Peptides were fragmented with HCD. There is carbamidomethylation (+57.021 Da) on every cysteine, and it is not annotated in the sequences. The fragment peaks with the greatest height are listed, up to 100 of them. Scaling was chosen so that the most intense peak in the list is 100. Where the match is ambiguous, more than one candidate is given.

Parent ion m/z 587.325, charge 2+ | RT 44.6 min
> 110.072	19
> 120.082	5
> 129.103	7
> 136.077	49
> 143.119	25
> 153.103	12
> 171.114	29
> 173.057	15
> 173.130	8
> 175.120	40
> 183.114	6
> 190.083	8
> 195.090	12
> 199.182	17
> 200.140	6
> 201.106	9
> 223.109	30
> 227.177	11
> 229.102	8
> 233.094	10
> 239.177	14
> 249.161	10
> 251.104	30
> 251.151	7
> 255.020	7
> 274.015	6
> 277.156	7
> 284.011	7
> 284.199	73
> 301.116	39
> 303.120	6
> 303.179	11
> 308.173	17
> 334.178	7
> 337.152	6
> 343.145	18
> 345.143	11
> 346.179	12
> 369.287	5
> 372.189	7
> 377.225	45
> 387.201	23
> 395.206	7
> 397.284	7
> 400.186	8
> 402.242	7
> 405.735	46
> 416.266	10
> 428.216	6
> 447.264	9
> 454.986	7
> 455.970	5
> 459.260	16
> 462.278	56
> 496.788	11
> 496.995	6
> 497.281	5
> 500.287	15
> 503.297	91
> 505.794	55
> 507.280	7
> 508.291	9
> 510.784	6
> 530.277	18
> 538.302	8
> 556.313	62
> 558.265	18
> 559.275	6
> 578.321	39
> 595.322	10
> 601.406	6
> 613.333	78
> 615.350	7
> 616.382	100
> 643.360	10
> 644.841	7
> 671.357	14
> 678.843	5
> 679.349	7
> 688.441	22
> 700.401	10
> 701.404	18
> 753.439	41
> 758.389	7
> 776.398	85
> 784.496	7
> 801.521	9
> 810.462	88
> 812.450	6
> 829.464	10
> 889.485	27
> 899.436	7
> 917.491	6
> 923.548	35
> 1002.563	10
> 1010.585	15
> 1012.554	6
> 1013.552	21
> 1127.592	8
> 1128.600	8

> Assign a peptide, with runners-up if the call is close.
1. YSLGHLSIQR: 0.99

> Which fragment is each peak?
{"110.072": "imm H", "136.077": "imm Y", "143.119": "LG-CO internal", "171.114": "LG internal", "175.120": "y1", "195.090": "GH internal", "223.109": "a2", "233.094": "b2-H2O", "251.104": "b2", "251.151": "HL internal", "303.179": "y2", "308.173": "LGH internal", "346.179": "b3-H2O", "377.225": "y6++", "395.206": "SLGH internal", "405.735": "y7++", "416.266": "y3", "462.278": "y8++", "496.788": "y9-H2O++", "497.281": "y9-NH3++", "503.297": "y4", "505.794": "y9++", "578.321": "parent-H2O++", "616.382": "y5", "643.360": "a6", "671.357": "b6", "753.439": "y6", "758.389": "b7", "810.462": "y7", "923.548": "y8", "1010.585": "y9"}

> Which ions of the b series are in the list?
b2, b6 and b7.

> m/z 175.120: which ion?
At m/z 175.120: y1, corresponding to the last residue (R), charge 1+.